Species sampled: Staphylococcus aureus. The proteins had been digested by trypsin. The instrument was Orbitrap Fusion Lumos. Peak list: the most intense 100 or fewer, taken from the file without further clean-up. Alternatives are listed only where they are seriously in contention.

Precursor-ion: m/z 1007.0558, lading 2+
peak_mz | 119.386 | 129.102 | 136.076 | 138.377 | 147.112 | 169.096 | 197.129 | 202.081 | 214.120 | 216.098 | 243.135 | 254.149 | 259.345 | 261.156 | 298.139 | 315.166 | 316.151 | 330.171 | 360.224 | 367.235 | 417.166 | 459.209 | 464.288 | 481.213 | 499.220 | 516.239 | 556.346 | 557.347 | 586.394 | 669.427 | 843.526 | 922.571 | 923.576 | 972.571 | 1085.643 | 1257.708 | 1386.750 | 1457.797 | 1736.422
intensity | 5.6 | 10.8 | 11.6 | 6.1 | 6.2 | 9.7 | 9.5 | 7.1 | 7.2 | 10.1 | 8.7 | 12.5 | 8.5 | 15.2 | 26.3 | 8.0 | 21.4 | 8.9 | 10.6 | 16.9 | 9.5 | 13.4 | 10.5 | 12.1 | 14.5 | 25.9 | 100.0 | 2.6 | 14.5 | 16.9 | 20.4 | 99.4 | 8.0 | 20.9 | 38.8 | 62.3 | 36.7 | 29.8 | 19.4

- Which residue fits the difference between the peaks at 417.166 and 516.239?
  The spacing comes out at 99.073. That corresponds to valine (V), residue mass 99.068.

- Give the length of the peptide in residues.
  The peptide is 19 residues long.

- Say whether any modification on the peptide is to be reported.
  No, none to report.

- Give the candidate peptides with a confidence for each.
  SNTNVIDLAYPGVLPVVNK - 0.99

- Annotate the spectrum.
  129.10,y1-H2O
136.08,imm(Y)
147.11,y1
197.13,int(PV)
202.08,b2
214.12,int(NV)
216.10,int(NT)
254.15,int(PGV)
261.16,y2
315.17,int(TNV)
360.22,y3
367.24,int(PGVL)
417.17,b4
464.29,int(PGVLP)
499.22,b5-NH3
516.24,b5
556.35,y5
557.35,y5 M+1
669.43,y6
922.57,y9
923.58,y9 M+1
1085.64,y10

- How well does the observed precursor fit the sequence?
  The deviation from the calculated m/z of 1007.0544 is +1.4 ppm.

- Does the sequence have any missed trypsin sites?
  No site was missed.

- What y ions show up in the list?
  y1, y2, y3, y5, y6, y9 and y10.